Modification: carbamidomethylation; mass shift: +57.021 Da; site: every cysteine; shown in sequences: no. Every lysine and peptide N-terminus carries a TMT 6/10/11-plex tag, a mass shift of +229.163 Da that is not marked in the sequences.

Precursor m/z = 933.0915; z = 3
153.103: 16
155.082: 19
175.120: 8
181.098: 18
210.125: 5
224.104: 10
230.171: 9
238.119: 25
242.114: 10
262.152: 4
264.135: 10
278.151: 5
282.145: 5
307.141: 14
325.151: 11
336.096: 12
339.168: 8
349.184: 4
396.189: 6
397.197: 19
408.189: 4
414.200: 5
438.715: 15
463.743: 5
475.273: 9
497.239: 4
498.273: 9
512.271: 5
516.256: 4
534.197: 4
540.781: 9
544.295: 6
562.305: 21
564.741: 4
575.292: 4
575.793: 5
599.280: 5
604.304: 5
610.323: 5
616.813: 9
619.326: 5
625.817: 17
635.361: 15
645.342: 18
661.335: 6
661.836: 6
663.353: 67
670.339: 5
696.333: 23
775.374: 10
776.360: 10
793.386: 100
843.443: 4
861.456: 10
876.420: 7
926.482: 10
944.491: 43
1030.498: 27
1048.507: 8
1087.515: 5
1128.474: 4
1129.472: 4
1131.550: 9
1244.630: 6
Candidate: SGTSTPTT(+79.97)PGSTAITPGT(+79.97)PPSYSSR, 75%; SGTSTPTTPGS(+79.97)TAITPGT(+79.97)PPSYSSR, 15%; SGTSTPTTPGST(+79.97)AITPGT(+79.97)PPSYSSR, 10%
From protein: Microtubule-associated protein 2 (Map2, P20357)
Protein's organism: Mus musculus
Precursor neutral mass: 2796.253 Da
Fragment ions (first sequence): [(793.386, "y7"), (663.353, "b5"), (944.491, "b8-98"), (1030.498, "y10-98"), (696.333, "y6"), (562.305, "b4"), (155.082, "int PG"), (397.197, "y7^2+"), (645.342, "b5-18"), (438.715, "y8-98^2+"), (635.361, "a5"), (336.096, "int T(+79.97)PG"), (264.135, "int PPS-18"), (224.104, "int PGS-18"), (242.114, "int PGS"), (776.360, "y7-17"), (861.456, "b7"), (775.374, "y7-18"), (1131.550, "y11-98"), (230.171, "intact tag"), (475.273, "b3"), (175.120, "y1"), (876.420, "y8-98"), (1244.630, "y12-98"), (544.295, "b4-18"), (414.200, "int PGSTA"), (599.280, "y5"), (282.145, "int PPS"), (534.197, "int PTT(+79.97)PG"), (1129.472, "y10 isotope"), (349.184, "y3"), (1128.474, "y10"), (843.443, "b7-18"), (564.741, "y10^2+"), (262.152, "y2")]

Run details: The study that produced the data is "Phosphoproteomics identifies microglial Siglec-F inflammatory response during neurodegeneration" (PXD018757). The sample was sourced from Mus musculus. Experimental condition: method: TMT labelled, phosphopeptide enrichment, LC-MS/MS. Cleavage enzyme: trypsin. Fragment ions were generated by HCD.